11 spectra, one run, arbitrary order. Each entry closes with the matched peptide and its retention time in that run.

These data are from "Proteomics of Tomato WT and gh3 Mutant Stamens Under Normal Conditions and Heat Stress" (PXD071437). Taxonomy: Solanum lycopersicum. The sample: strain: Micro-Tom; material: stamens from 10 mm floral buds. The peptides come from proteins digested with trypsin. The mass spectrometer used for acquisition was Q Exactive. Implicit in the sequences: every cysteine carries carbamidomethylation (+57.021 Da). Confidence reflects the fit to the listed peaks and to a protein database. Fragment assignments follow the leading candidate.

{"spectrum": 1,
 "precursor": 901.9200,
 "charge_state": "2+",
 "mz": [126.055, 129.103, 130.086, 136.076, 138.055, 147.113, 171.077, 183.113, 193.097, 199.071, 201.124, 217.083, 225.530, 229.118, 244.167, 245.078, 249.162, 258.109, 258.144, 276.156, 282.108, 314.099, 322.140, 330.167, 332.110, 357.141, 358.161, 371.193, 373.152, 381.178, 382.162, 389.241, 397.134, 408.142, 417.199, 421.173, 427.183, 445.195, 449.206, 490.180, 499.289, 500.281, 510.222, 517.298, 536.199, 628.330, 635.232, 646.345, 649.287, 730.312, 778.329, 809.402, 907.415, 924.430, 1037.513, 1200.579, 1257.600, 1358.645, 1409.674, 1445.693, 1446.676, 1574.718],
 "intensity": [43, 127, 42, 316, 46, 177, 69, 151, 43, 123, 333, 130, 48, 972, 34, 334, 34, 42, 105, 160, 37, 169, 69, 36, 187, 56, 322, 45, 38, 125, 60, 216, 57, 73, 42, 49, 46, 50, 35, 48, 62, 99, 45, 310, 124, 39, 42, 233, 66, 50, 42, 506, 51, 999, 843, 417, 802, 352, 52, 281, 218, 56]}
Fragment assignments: 147.11 y1 +K, 276.16 y2 +E, 389.24 y3 +L, 517.30 y4 +Q, 646.35 y5 +E, 809.40 y6 +Y, 924.43 y7 +D, 1037.51 y8 +I, 1200.58 y9 +Y, 1257.60 y10 +G, 1358.65 y11 +T, 1445.69 y12 +S, 1574.72 y13 +E, 229.12 b2 +LD, 358.16 b3 +E, 445.20 b4 +S, 129.10 y1-H2O, 130.09 y1-NH3, 258.14 y2-H2O, 499.29 y4-H2O, 628.33 y5-H2O, 907.42 y7-NH3, 427.18 b4-H2O, 201.12 a2, 330.17 a3, 417.20 a4, 199.07 internal ES-H2O, 217.08 internal ES, 245.08 internal DE, 258.11 internal EQ, 314.10 internal DES-H2O, 322.14 internal TGY, 332.11 internal DES, 371.19 internal EQL, 408.14 internal DYE, 421.17 internal YEQ, 449.21 internal GYID, 536.20 internal DYEQ, 136.08 Y immonium
Possible peptides:
- LDESTGYIDYEQLEK - secure
RT: 64.4 min

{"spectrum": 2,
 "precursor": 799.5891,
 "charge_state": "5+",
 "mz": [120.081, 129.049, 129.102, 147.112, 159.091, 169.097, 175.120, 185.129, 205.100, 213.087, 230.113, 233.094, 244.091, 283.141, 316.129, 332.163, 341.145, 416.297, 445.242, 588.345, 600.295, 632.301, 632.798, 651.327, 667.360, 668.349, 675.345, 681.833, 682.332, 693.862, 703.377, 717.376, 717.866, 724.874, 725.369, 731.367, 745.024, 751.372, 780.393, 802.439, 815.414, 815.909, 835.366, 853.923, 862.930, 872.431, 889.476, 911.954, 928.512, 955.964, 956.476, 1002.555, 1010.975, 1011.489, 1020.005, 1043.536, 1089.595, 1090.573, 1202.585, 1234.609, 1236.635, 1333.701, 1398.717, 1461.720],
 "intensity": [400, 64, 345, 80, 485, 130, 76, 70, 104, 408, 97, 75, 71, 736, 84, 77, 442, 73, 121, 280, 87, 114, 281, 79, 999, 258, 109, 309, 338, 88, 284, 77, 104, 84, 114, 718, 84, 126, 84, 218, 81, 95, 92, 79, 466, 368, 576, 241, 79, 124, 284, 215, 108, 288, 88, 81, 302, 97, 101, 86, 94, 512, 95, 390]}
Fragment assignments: 175.12 y1 +R, 416.30 y3 +KL, 588.35 y5 +GD, 703.38 y6 +D, 802.44 y7 +V, 889.48 y8 +S, 445.24 y8^2, 1002.56 y9 +L, 1089.60 y10 +S, 1333.70 y12 +PF, 667.36 y12^2, 724.87 y13^2 +D, 862.93 y15^2 +EF, 955.96 y16^2 +W, 1020.01 y17^2 +Q, 632.30 b11^2, 681.83 b12^2 +V, 1461.72 b13 +V, 731.37 b13^2, 815.41 b15^2 +PA, 872.43 b16^2 +N, 853.92 y15-H2O^2, 1010.98 y17-H2O^2, 1011.49 y17-NH3^2, 911.95 b17-H2O^2, 169.10 internal PA, 213.09 internal PD, 244.09 internal DQ, 283.14 internal PAN, 316.13 internal WE, 332.16 internal PFS, 341.15 internal PDQ, 120.08 F immonium, 159.09 W immonium, 682.33 b12^2 13C, 725.37 y13^2 13C, 815.91 b15^2 13C
Possible peptides:
- KVVSFVGM(+15.99)HM(+15.99)DVVPANPDQWEFDPFSLSVDGDKLR - secure
RT: 93.3 min

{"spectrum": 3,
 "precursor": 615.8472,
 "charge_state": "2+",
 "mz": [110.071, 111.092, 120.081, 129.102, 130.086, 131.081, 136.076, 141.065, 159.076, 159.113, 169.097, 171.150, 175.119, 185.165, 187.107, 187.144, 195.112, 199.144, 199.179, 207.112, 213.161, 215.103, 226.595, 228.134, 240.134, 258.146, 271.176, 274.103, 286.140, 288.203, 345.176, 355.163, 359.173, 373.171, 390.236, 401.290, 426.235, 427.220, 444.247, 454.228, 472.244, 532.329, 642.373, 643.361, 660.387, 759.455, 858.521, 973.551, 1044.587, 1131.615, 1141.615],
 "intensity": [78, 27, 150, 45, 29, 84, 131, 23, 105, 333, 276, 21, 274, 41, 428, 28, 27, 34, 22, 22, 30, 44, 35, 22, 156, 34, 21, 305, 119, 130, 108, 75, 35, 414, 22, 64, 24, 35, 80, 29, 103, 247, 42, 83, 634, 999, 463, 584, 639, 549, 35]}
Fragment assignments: 175.12 y1 +R, 288.20 y2 +L, 401.29 y3 +L, 532.33 y4 +M, 660.39 y5 +Q, 759.46 y6 +V, 858.52 y7 +V, 973.55 y8 +D, 1044.59 y9 +A, 1131.62 y10 +S, 187.11 b2 +VS, 258.15 b3 +A, 373.17 b4 +D, 472.24 b5 +V, 271.18 y2-NH3, 643.36 y5-NH3, 169.10 b2-H2O, 240.13 b3-H2O, 355.16 b4-H2O, 454.23 b5-H2O, 159.11 a2, 345.18 a4, 444.25 a5, 131.08 internal SA-CO, 141.07 internal SA-H2O, 159.08 internal SA, 171.15 internal VV-CO, 199.14 internal VV, 215.10 internal DV, 228.13 internal VQ, 274.10 internal SAD, 286.14 internal ADV, 359.17 internal VQM
Possible peptides:
- VSADVVQMLLR - secure
RT: 88.6 min

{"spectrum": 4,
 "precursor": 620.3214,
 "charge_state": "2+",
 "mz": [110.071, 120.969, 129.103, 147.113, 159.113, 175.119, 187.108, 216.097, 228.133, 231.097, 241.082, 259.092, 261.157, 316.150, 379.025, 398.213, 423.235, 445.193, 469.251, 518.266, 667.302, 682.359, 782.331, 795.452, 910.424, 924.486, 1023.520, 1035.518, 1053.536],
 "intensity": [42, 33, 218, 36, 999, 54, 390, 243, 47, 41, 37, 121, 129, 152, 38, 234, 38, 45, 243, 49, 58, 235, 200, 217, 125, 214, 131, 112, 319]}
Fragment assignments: 147.11 y1 +K, 261.16 y2 +N, 398.21 y3 +H, 469.25 y4 +A, 682.36 y6 +NV, 795.45 y7 +L, 924.49 y8 +E, 1053.54 y9 +E, 187.11 b2 +SV, 316.15 b3 +E, 445.19 b4 +E, 129.10 y1-H2O, 1035.52 y9-H2O, 518.27 y9-H2O^2, 159.11 a2, 228.13 internal LN, 231.10 internal EE-CO, 241.08 internal EE-H2O, 259.09 internal EE, 110.07 H immonium
Possible peptides:
- SVEELNVAHNK - secure
RT: 32.3 min

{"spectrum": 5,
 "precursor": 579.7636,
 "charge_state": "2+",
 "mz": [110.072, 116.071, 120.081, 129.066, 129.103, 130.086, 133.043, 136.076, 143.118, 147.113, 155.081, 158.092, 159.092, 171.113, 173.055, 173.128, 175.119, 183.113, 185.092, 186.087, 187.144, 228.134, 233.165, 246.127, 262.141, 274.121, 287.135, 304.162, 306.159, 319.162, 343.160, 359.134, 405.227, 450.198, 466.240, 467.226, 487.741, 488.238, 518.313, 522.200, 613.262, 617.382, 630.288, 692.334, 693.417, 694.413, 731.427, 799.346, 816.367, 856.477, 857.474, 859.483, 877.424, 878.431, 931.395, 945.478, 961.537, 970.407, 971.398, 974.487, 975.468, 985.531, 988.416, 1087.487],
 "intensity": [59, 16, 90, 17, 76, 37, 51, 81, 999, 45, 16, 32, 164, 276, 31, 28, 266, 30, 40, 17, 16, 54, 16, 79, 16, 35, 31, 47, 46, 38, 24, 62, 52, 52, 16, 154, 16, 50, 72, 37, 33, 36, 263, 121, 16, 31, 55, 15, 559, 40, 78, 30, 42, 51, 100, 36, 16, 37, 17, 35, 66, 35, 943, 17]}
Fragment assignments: 175.12 y1 +R, 304.16 y2 +E, 467.23 y3 +Y, 630.29 y4 +Y, 816.37 y5 +W, 931.40 y6 +D, 988.42 y7 +G, 1087.49 y8 +V, 171.11 b2 +AV, 228.13 b3 +G, 343.16 b4 +D, 158.09 y1-NH3, 287.14 y2-NH3, 450.20 y3-NH3, 613.26 y4-NH3, 799.35 y5-NH3, 970.41 y7-H2O, 971.40 y7-NH3, 143.12 a2, 173.06 internal GD, 359.13 internal GDW, 522.20 internal GDWY, 136.08 Y immonium, 159.09 W immonium
Possible peptides:
- AVGDWYYER - secure
RT: 56.2 min

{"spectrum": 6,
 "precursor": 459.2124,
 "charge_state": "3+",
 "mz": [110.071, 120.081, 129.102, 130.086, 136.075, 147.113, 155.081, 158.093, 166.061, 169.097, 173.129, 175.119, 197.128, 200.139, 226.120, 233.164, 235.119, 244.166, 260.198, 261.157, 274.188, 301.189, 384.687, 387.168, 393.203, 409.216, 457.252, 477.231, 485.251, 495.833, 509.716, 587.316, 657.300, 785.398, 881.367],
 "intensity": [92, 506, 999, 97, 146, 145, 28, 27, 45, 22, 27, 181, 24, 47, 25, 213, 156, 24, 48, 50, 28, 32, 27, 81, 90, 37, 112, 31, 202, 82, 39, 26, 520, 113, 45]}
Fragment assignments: 147.11 y1 +K, 477.23 y4 +SEN, 881.37 y8, 509.72 y9^2 +H, 261.16 b2 +FI, 384.69 b7^2, 129.10 y1-H2O, 130.09 y1-NH3, 233.16 a2, 110.07 H immonium, 120.08 F immonium
Possible peptides:
- FIPHSEGMSENK - probable
RT: 32.9 min

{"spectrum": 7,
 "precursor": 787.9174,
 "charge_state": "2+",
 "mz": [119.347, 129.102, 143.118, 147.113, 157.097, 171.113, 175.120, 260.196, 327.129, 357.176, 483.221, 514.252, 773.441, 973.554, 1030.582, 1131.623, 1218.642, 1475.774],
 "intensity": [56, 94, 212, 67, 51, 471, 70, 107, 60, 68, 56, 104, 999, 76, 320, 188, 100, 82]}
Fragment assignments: 147.11 y1 +K, 260.20 y2 +L, 773.44 y7, 973.55 y9 +SI, 1030.58 y10 +G, 1131.62 y11 +T, 171.11 b2 +VA, 357.18 b4 +AD, 129.10 y1-H2O, 143.12 a2, 514.25 internal PSSEL
Possible peptides:
- VAADSTGSIPSSELLK - secure
RT: 59.0 min

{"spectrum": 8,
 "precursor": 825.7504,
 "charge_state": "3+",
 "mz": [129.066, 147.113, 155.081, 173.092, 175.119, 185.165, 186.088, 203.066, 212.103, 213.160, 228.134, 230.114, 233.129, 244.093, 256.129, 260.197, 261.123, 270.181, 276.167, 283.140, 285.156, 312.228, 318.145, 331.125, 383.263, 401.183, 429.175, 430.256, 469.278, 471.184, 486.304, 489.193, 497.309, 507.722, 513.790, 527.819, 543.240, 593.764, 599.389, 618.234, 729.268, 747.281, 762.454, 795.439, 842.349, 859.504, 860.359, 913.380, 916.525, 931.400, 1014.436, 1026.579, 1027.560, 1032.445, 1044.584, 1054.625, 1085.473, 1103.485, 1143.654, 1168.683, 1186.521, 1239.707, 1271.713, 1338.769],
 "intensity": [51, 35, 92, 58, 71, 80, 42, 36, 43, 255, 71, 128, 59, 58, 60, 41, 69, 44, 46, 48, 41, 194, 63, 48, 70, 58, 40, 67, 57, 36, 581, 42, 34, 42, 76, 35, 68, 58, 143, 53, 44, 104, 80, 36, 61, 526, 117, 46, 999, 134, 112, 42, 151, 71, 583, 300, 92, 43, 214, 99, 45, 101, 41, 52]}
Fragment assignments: 175.12 y1 +R, 276.17 y2 +T, 486.30 y4 +PI, 599.39 y5 +L, 762.45 y6 +Y, 859.50 y7 +P, 430.26 y7^2, 916.53 y8 +G, 1044.58 y9 +Q, 1143.65 y10 +V, 1271.71 y11 +Q, 129.07 b2 +AG, 244.09 b3 +D, 331.13 b4 +S, 489.19 b6 +SA, 618.23 b7 +E, 747.28 b8 +E, 860.36 b9 +L, 931.40 b10 +A, 1032.45 b11 +T, 1103.49 b12 +A, 469.28 y4-NH3, 1026.58 y9-H2O, 1027.56 y9-NH3, 513.79 y9-H2O^2, 471.18 b6-H2O, 729.27 b8-H2O, 842.35 b9-H2O, 1014.44 b11-H2O, 1085.47 b12-H2O, 1186.52 b13-H2O, 155.08 internal GP, 173.09 internal AT, 186.09 internal QG, 203.07 internal DS, 212.10 internal TQ-H2O, 228.13 internal QV, 230.11 internal TQ, 233.13 internal PY-CO, 261.12 internal PY, 283.14 internal QGP, 285.16 internal VQG, 318.15 internal GPY
Possible peptides:
- AGDSSAEELATATQVQGPYLPITR - secure
Probable co-eluting peptide: VLVVANPANTNALILK/2 at m/z 825.50, with 147.11 y1, 213.16 b2, 260.20 y2, 312.23 b3, 1054.63 y10, 1239.71 y12, 1338.77 y13
RT: 77.5 min

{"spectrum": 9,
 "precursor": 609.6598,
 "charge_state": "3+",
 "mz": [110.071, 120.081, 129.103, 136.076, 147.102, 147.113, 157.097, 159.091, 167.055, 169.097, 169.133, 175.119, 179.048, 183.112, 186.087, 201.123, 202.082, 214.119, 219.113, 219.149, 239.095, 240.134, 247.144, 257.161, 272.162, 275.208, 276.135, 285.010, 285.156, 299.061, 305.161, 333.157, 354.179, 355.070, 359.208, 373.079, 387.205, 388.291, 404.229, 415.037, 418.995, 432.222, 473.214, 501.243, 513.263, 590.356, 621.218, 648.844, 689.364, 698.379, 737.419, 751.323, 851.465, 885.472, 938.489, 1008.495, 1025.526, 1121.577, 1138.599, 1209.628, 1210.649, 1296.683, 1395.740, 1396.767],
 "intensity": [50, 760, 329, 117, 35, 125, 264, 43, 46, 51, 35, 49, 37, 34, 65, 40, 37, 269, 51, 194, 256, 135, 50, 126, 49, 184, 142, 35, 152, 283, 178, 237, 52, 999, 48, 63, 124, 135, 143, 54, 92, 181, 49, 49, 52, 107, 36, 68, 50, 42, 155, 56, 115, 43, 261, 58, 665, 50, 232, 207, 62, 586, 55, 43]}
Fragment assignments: 147.11 y1 +K, 275.21 y2 +K, 388.29 y3 +I, 590.36 y5 +SD, 737.42 y6 +F, 851.47 y7 +N, 938.49 y8 +S, 1025.53 y9 +S, 513.26 y9^2, 1138.60 y10 +L, 1209.63 y11 +A, 1296.68 y12 +S, 648.84 y12^2, 1395.74 y13 +V, 698.38 y13^2, 157.10 b2 +VG, 214.12 b3 +G, 285.16 b4 +A, 432.22 b5 +F, 689.36 b8 +VSA, 1008.50 y9-NH3, 1121.58 y10-NH3, 129.10 a2, 257.16 a4, 404.23 a5, 183.11 internal LS-H2O, 186.09 internal GGA, 201.12 internal LS, 202.08 internal SN, 219.11 internal AF, 219.15 internal FV-CO, 247.14 internal FV, 272.16 internal SAL, 276.14 internal GAF, 333.16 internal GGAF, 120.08 F immonium
Possible peptides:
- VGGAFVSALSSNFSDIKK - secure
RT: 78.2 min

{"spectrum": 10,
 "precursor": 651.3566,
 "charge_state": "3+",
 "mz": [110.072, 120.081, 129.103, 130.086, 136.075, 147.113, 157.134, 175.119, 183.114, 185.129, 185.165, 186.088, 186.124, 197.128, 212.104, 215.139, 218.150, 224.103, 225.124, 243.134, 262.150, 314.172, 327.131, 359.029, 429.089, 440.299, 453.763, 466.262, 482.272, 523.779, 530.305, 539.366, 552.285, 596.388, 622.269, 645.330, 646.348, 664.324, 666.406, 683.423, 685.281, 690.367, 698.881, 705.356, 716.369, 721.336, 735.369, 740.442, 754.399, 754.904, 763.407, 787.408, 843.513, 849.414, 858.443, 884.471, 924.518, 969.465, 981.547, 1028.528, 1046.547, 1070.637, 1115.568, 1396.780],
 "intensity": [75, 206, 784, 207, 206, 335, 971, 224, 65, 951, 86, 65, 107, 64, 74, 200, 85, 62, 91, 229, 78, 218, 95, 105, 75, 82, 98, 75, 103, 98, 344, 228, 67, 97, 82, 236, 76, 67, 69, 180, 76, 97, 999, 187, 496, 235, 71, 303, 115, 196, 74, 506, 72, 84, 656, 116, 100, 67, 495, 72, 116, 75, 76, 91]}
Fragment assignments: 175.12 y1 +R, 530.31 y4 +QLN, 645.33 y5 +D, 716.37 y6 +A, 787.41 y7 +A, 858.44 y8 +A, 440.30 b4, 539.37 b5 +V, 596.39 b6 +G, 683.42 b7 +S, 740.44 b8 +G, 924.52 b10 +PS, 981.55 b11 +G, 120.08 b2-NH3^2, 453.76 b10-H2O^2, 482.27 b11-H2O^2
Possible peptides:
- RVAIVGSGPSGLAAADQLNR - probable
RT: 59.4 min

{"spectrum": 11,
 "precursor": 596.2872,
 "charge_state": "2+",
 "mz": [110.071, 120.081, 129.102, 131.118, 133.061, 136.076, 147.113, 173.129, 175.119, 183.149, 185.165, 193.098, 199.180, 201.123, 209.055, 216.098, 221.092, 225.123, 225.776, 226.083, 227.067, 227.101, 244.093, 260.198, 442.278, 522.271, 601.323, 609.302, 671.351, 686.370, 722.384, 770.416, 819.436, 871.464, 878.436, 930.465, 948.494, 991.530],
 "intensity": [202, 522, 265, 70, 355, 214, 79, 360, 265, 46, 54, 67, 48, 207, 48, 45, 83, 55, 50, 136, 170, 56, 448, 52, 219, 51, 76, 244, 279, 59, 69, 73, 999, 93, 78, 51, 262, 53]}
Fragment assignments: 175.12 y1 +R, 522.27 y4 +AFE, 609.30 y5 +S, 722.38 y6 +L, 819.44 y7 +P, 244.09 b2 +DQ, 930.47 y8-H2O, 226.08 b2-H2O, 227.07 b2-NH3, 216.10 a2, 173.13 internal LS-CO, 201.12 internal LS, 227.10 internal EP, 120.08 F immonium
Possible peptides:
- DQEPLSAFER - secure
RT: 59.4 min